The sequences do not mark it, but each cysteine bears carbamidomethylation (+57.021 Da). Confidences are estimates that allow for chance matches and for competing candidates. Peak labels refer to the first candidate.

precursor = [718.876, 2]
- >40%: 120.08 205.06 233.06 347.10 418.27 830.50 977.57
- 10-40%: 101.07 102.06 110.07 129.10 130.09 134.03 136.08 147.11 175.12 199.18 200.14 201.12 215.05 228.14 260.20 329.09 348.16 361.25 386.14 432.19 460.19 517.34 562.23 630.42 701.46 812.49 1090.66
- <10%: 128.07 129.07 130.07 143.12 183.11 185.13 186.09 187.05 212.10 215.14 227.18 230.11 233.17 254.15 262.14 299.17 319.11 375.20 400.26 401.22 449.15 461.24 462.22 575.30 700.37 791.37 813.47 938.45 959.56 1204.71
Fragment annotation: 147.11 is y(1) | 260.20 is y(2) | 361.25 is y(3) | 418.27 is y(4) | 517.34 is y(5) | 630.42 is y(6) | 701.46 is y(7) | 830.50 is y(8) | 977.57 is y(9) | 1090.66 is y(10) | 347.10 is b(3) | 460.19 is b(4) | 129.10 is y(1)-H2O | 130.09 is y(1)-NH3 | 400.26 is y(4)-H2O | 812.49 is y(8)-H2O | 813.47 is y(8)-NH3 | 959.56 is y(9)-H2O | 329.09 is b(3)-H2O | 319.11 is a(3) | 432.19 is a(4) | 185.13 is int. AL | 215.14 is int. TL | 348.16 is int. FEA | 461.24 is int. LFEA | 102.06 is imm E | 120.08 is imm F
Candidate peptides:
- CAN(deam)LFEALVGTLK (25%)

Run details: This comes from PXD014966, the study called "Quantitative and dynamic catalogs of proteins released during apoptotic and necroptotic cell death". Sample origin: Homo sapiens. Conditions of this sample: time: 1 h; method: label-free. The proteins underwent trypsin digestion. Precursor fragmentation: HCD.